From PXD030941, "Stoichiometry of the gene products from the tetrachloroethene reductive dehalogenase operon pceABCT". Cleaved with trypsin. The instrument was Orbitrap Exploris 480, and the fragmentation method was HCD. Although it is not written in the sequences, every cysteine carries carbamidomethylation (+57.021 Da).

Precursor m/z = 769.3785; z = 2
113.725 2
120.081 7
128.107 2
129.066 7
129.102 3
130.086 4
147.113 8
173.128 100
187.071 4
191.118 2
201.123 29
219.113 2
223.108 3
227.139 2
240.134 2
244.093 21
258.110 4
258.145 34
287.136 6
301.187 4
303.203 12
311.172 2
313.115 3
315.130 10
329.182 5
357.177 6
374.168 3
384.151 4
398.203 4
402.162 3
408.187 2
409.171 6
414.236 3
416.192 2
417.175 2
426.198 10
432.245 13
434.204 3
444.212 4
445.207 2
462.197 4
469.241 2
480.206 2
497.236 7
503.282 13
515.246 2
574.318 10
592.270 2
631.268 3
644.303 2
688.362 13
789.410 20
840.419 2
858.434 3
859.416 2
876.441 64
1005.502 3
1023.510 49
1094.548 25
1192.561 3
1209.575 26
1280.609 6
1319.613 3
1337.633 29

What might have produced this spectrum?
SIGADAFSTNAAEGVK (firm, 99%)

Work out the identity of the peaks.
120.081: imm. F | 129.066: internal GA | 129.102: y1-18 | 130.086: y1-17 | 147.113: y1 | 173.128: a2 | 187.071: internal AD | 191.118: internal AF-28 | 201.123: b2 | 219.113: internal AF | 240.134: b3-18 | 244.093: internal GAD | 258.110: internal ADA | 258.145: b3 | 287.136: internal TNA | 301.187: a4 | 303.203: y3 | 311.172: b4-18 | 315.130: internal GADA | 329.182: b4 | 357.177: internal IGAD | 374.168: internal STNA | 414.236: y4-18 | 426.198: b5-18 | 432.245: y4 | 444.212: b5 | 497.236: b6-18 | 503.282: y5 | 515.246: b6 | 574.318: y6 | 644.303: b7-18 | 688.362: y7 | 789.410: y8 | 858.434: y9-18 | 859.416: y9-17 | 876.441: y9 | 1005.502: y10-18 | 1023.510: y10 | 1094.548: y11 | 1209.575: y12 | 1280.609: y13 | 1319.613: y14-18 | 1337.633: y14